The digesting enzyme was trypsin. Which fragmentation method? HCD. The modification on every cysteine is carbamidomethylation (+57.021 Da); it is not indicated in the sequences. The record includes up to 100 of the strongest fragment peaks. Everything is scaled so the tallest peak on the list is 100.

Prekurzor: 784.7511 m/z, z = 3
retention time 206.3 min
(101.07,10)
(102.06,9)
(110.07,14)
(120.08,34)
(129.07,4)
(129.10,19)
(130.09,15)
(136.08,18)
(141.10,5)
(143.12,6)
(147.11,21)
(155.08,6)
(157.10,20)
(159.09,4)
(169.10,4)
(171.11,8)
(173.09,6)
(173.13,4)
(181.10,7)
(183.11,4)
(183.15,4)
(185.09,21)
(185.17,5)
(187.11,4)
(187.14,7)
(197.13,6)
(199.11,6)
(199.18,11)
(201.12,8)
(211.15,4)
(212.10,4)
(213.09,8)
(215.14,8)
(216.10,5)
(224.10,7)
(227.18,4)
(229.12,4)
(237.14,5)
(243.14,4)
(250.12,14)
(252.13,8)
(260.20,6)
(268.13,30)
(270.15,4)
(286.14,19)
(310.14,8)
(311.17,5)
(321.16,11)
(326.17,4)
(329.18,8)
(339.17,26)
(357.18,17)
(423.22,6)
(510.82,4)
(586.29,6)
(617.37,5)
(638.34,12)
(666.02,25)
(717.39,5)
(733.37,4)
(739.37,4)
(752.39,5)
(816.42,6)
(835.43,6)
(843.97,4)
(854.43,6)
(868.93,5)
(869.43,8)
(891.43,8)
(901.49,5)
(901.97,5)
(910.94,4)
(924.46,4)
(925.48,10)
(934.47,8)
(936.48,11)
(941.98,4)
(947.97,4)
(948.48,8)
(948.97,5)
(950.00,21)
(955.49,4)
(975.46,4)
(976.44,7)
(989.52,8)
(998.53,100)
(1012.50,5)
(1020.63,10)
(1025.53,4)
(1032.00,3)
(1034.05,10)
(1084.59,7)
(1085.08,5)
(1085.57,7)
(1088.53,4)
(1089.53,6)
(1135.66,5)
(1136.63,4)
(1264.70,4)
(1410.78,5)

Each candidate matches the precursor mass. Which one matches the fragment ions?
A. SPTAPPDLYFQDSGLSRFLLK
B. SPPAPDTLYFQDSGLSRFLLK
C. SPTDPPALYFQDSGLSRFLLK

A, SPTAPPDLYFQDSGLSRFLLK. In terms of matched b and y ions, the counts are 17 for A, 11 for B and 13 for C.

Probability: 0.90
Annotated peaks:
y17++	998.53
imm. F	120.08
b3-H2O+	268.13
b4-H2O+	339.17
b2+	185.09
y16++	950.00
y1+	147.11
a2+	157.10
y1-H2O+	129.10
b3+	286.14
imm. Y	136.08
b4+	357.18
y1-NH3+	130.09
LL-CO internal	199.18
y18++	1034.05
y9+	1020.63
imm. Q	101.07
a4+	329.18
PD internal	213.09
y17-H2O++	989.52
PPD internal	310.14
PTA-H2O internal	252.13
GL internal	171.11
LS internal	201.12
PT-H2O internal	181.10
y19++	1084.59
y3++	187.14
y2+	260.20
PPDLY internal	586.29
GL-CO internal	143.12
b10+	1089.53
TA internal	173.09
PT internal	199.11
PPDL internal	423.22
TA-H2O internal	155.08
AP-CO internal	141.10
y12+	1410.78
y10+	1135.66
y15++	901.49
PDL internal	326.17
LS-CO internal	173.13
LL internal	227.18
y14++	843.97
y9++	510.82
AP internal	169.10
b9-H2O+	924.46
PTA internal	270.15
DL internal	229.12
y18-NH3++	1025.53
LS-H2O internal	183.11